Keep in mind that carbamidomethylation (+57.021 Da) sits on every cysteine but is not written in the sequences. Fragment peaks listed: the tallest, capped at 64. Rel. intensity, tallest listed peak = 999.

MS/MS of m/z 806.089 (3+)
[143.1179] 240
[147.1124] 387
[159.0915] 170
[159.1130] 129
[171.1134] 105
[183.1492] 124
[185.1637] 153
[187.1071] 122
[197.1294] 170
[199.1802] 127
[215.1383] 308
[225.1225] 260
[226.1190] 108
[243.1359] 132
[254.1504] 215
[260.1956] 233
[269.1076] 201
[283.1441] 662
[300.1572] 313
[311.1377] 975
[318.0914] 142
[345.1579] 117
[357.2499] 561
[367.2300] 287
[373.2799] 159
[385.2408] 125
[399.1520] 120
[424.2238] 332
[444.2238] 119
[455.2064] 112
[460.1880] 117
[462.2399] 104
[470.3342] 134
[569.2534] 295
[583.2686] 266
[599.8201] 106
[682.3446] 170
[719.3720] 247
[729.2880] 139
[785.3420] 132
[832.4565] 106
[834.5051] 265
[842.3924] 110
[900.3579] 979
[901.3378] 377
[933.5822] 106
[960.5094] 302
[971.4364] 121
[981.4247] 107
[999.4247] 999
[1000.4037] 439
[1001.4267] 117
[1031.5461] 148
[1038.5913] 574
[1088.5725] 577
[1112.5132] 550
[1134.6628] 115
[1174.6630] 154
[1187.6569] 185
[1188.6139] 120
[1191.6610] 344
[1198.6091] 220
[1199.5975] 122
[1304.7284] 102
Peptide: HMSVQSDDVLLGNSVNFTVILK
Confidence: 99%
PTMs: none; Calculated mass: 2415.2468 Da; Bond coverage: 13 of 21; Protein match: Protein-glutamine gamma-glutamyltransferase 4 (TGM4, P49221); Protein positions: 474-495; Organism: Homo sapiens; Neutral mass: 2415.245 Da; Specificity: one end was not made by the enzyme; Residues the ladder does not order: H1-M2, S3-V4, S6-D8, N13-S14, N16-V19
Identified fragments: y_1 = 147.1124, y_2 = 260.1956, b_2 = 269.1076, SDD internal = 318.0914, y_3 = 373.2799, b_4 = 455.2064, VNFT internal = 462.2399, b_5 = 583.2686, y_7 = 834.5051, b_8 = 900.3579, y_8 = 933.5822, b_9-H2O = 981.4247, b_9 = 999.4247, b_10 = 1112.5132, y_10 = 1134.6628, y_11-NH3 = 1174.6630, y_11 = 1191.6610

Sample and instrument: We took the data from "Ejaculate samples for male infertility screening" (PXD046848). The sample under study is from Homo sapiens. Sample details: material: seminal plasma; clinical group: healthy normozoospermic fertile. The protease here was trypsin. Acquisition instrument: Q Exactive HF.